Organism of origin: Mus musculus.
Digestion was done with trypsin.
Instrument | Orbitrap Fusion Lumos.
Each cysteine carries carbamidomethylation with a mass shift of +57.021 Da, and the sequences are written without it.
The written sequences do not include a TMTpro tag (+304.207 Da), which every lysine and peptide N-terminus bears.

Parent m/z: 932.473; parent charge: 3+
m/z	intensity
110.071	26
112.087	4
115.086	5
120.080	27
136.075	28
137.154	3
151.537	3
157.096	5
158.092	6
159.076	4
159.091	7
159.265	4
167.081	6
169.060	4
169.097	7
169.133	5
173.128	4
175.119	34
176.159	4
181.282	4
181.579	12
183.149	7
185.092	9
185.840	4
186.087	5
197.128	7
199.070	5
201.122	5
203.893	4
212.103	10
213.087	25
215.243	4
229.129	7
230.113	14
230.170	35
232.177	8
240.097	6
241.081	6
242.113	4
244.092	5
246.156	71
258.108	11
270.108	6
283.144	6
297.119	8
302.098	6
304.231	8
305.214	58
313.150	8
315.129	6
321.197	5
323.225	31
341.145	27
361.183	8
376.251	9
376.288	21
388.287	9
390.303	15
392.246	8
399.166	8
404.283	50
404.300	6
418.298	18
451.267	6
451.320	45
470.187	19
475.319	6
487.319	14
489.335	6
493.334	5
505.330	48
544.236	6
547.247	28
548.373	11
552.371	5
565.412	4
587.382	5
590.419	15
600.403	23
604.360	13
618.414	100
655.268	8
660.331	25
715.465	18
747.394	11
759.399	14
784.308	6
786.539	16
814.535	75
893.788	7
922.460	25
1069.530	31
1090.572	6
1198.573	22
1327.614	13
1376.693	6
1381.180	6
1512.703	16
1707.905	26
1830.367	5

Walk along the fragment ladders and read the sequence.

The neutral mass of the precursor (m/z 932.473, 3+) is 2794.397 Da.

Here is the y series, read from the C-terminus and starting from water plus a proton (19.018):
y1 175.119: +156.101 = R
y2 246.156: +71.037 = A
y3 361.183: +115.027 = D
y 547.247: +186.064 = possibly W, or A + D, or E + G
y 660.331: +113.084 = L/I
y 759.399: +99.068 = V
y 922.460: +163.061 = Y
y 1069.530: +147.070 = F
y 1198.573: +129.043 = E
y 1327.614: +129.041 = E
y 1512.703: +185.089 = possibly A + N, or G + Q
Last y ion to whole peptide (MH+): 1282.70 = unidentified residues

The b series goes from the N-terminus, and its starting value is a proton (1.007):
b1 404.283: +403.276 = V with the terminal +304.21
b2 505.330: +101.047 = T
b3 618.414: +113.084 = L/I
b4 715.465: +97.051 = P
b5 814.535: +99.070 = V

Joining the ladders at b 814.535 and y 1512.703: 469.17 = unidentified residues

From these steps alone: VTLPV[469.17 Da][185.089 Da]EEFYVL[186.064 Da]DAR. I and L are not distinguished.

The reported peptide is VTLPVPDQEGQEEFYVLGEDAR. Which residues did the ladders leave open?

469.17 Da is PDQE, whose residues add up to 469.181.
185.089 Da is GQ, whose residues add up to 185.080.
186.064 Da is GE, whose residues add up to 186.064.
Its calculated mass is 2794.399 Da, and the precursor gives 2794.397.

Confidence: 99%
What each peak is:
b3: 618.414
b5: 814.535
y2: 246.156
cleaved tag: 305.214
b1: 404.283
b2: 505.330
y1: 175.119
y9: 1069.530
y5: 547.247
immonium Y: 136.075
immonium F: 120.080
int(PDQ): 341.145
y6: 660.331
y8: 922.460
int(PD): 213.087
b3-H2O: 600.403
y10: 1198.573
a1: 376.288
int(PDQE): 470.187
b4: 715.465
y13: 1512.703
a5: 786.539
a3: 590.419
y7: 759.399
b2-H2O: 487.319
int(QE-CO): 230.113
y11: 1327.614
int(QE): 258.108
int(PD-CO): 185.092
int(PDQEGQ): 655.268
y3: 361.183
int(QEG-H2O): 297.119
y2-NH3: 229.129
int(PV): 197.128
y1-NH3: 158.092
int(QE-H2O): 240.097
int(QEG): 315.129
int(GED): 302.098
int(DQ): 244.092
int(GQ): 186.087
int(PV-CO): 169.133
immonium R-NH3: 112.087